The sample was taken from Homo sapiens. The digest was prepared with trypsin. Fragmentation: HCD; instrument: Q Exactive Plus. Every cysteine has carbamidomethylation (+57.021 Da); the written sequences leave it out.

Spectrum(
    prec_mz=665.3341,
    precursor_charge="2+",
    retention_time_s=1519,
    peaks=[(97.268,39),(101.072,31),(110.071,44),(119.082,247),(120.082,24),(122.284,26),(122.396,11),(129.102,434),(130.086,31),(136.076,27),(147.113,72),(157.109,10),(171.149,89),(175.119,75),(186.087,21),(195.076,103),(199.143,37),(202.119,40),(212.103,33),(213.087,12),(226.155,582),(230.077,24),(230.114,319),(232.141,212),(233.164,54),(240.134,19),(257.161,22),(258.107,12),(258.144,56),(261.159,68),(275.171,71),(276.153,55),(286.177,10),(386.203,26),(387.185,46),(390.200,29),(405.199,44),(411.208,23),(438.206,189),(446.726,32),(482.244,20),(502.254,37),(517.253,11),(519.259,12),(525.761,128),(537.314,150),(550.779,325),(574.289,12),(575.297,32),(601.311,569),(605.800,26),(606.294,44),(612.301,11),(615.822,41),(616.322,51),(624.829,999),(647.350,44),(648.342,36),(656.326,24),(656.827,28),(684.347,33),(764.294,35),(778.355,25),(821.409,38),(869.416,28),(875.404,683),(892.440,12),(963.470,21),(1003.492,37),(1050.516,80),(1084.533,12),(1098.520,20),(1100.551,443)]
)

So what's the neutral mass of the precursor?
Neutral mass: 1328.654 Da; formula: (m/z − 1.00728) × 2.

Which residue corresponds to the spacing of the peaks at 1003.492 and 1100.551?
Subtraction gives 97.059, which matches the residue mass of proline (P) (97.053).

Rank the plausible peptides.
TQPKPICASDGR (99%)

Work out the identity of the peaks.
| m/z | ion |
|---|---|
| 875.404 | y8 |
| 1100.551 | y10 |
| 550.779 | y10^2 |
| 230.114 | b2 |
| 232.141 | y2 |
| 438.206 | y8^2 |
| 175.119 | y1 |
| 606.294 | y11-17^2 |
| 202.119 | a2 |
| 1003.492 | y9 |
| 502.254 | y9^2 |
| 212.103 | b2-18 |
| 101.072 | Imm-Q |
| 656.827 | parent-18^2 iso1 |
| 605.800 | y11-18^2 |
| 778.355 | y7 |
| 656.326 | parent-18^2 |
| 1098.520 | b10 |
| 213.087 | b2-17 |
| 157.109 | y1-18 |